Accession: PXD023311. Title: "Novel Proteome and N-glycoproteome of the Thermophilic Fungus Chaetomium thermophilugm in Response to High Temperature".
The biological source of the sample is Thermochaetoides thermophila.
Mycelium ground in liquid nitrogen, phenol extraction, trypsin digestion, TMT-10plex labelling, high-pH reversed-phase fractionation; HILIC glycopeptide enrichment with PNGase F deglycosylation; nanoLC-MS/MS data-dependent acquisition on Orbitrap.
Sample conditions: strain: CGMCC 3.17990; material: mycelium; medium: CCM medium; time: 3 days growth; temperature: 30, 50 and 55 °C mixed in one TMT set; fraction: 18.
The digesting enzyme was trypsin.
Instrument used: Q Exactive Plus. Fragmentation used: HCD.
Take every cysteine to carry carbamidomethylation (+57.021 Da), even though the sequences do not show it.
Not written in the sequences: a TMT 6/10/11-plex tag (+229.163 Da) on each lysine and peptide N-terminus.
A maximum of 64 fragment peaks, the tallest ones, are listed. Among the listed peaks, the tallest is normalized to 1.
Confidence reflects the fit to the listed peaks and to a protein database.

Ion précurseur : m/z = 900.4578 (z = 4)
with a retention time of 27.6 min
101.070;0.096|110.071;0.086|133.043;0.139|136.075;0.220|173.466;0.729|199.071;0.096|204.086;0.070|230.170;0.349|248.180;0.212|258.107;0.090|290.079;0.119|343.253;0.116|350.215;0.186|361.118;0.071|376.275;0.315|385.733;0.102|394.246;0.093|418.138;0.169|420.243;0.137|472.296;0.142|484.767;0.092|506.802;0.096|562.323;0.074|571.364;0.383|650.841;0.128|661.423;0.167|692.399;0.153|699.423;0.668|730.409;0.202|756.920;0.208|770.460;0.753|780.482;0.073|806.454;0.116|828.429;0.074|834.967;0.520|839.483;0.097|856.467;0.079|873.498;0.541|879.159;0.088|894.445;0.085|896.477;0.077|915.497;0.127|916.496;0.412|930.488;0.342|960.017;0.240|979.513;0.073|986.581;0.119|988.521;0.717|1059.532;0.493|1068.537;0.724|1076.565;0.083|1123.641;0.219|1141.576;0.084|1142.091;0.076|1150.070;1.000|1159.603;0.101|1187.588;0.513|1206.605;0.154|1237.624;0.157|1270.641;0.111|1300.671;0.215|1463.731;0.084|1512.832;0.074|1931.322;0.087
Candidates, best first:
* EIVQACEQIYCGSYGVEFIHIPDREK [0.98]
Mods: only the fixed ones; Elemental formula: C154[13C]8H250N38[15N]2O48S2; Share of listed intensity explained: 77%; Bond coverage: 21 of 25; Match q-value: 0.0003; Protein match: 2-oxoglutarate dehydrogenase, mitochondrial (CTHT_0001270, G0RZ09); Organism: Chaetomium thermophilum; Observed mass: 3597.802 Da; Residues whose order the peaks leave open: E1-I2, F18-I19, P22-D23, R24-E25
Peaks accounted for:
101.070;0.096 immonium Q|110.071;0.086 immonium H|133.043;0.139 immonium C(cam)|136.075;0.220 immonium Y|173.466;0.729 ?|199.071;0.096 ?|204.086;0.070 ?|230.170;0.349 intact tag|248.180;0.212 ?|258.107;0.090 internal EQ|290.079;0.119 internal CE|343.253;0.116 ?|350.215;0.186 ?|361.118;0.071 internal ACE|376.275;0.315 y1|385.733;0.102 ?|394.246;0.093 ?|418.138;0.169 internal CEQ|420.243;0.137 ?|472.296;0.142 b2|484.767;0.092 ?|506.802;0.096 ?|562.323;0.074 y7²⁺|571.364;0.383 b3|650.841;0.128 ?|661.423;0.167 y3|692.399;0.153 y9²⁺|699.423;0.668 b4|730.409;0.202 ?|756.920;0.208 y10²⁺|770.460;0.753 b5|780.482;0.073 ?|806.454;0.116 y11²⁺|828.429;0.074 ?|834.967;0.520 y12²⁺|839.483;0.097 ?|856.467;0.079 y5-NH3|873.498;0.541 y5|879.159;0.088 ?|894.445;0.085 ?|896.477;0.077 ?|915.497;0.127 ?|916.496;0.412 y13²⁺|930.488;0.342 b6|960.017;0.240 y14²⁺|979.513;0.073 y15-H2O²⁺|986.581;0.119 y6|988.521;0.717 y15²⁺|1059.532;0.493 b7|1068.537;0.724 y16²⁺|1076.565;0.083 ?|1123.641;0.219 y7|1141.576;0.084 ?|1142.091;0.076 ?|1150.070;1.000 y17²⁺|1159.603;0.101 a8|1187.588;0.513 b8|1206.605;0.154 y18²⁺|1237.624;0.157 ?|1270.641;0.111 y19²⁺|1300.671;0.215 b9|1463.731;0.084 b10|1512.832;0.074 y10|1931.322;0.087 ?